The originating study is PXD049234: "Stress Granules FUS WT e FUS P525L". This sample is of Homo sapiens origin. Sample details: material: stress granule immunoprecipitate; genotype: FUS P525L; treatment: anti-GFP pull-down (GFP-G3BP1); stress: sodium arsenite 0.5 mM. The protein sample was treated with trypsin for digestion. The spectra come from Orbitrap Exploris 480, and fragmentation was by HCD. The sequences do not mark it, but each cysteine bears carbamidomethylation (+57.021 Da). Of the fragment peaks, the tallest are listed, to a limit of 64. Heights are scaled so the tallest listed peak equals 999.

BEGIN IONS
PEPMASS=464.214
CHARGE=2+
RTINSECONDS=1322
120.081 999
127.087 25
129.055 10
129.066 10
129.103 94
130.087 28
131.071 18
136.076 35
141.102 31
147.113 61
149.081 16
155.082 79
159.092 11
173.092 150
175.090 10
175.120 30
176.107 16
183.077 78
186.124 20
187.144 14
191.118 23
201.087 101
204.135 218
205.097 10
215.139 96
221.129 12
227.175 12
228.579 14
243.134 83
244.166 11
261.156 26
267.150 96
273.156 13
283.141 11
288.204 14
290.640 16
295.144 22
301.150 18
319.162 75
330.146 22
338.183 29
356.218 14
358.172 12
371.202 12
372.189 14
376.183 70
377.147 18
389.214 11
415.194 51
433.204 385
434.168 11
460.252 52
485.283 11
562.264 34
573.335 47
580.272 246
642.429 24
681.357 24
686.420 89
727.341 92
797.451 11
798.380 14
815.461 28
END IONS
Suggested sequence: EAFFGGN[+0.9840]GK, high
Molecular formula: C42H58N10O14; Theoretical neutral mass: 926.4134 Da; Explained intensity: 72%; Precursor neutral mass: 926.413 Da; Order not shown by the fragments: none
What each peak is:
120.081 Imm-F
129.103 y1-H2O+
130.087 y1-NH3+
147.113 y1+
173.092 a2+
183.077 b2-H2O+
186.124 y2-H2O+
201.087 b2+
204.135 y2+
205.097 internal-FG
267.150 internal-FF-CO
290.640 y6++
295.144 internal-FF
301.150 y3-H2O+
319.162 y3+
330.146 b3-H2O+
358.172 y4-H2O+
376.183 y4+
377.147 internal-FGGN[+0.9840]
433.204 y5+
580.272 y6+
727.341 y7+
798.380 y8+